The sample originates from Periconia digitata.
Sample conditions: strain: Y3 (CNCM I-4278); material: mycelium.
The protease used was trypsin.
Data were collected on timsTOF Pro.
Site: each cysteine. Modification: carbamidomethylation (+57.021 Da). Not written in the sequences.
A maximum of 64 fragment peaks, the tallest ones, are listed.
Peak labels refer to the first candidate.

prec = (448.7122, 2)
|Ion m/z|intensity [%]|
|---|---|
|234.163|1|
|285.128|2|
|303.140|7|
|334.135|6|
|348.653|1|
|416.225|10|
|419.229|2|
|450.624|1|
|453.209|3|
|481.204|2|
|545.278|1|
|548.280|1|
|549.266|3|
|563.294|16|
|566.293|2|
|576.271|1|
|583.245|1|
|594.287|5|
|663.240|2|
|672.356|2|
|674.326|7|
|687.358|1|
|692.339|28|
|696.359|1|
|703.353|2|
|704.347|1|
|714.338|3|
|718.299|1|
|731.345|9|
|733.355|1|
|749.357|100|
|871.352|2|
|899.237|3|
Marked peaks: 749.357 y(6)+, 692.339 y(5)+, 563.294 y(4)+, 416.225 y(3)+, 731.345 y(6)-H2O+, 303.140 y(2)+, 674.326 y(5)-H2O+, 334.135 b(3)+, 594.287 b(5)+, 453.209 a(4)+, 566.293 a(5)+, 481.204 b(4)+, 576.271 b(5)-H2O+
Likeliest peptide: FGEFLFH
Estimated confidence: secure, 99%
Modifications: none
Elemental formula: C46H57N9O10
Precursor error: -14.5 ppm
Observed mass: 895.410 Da
Order taken from the database: F6-H7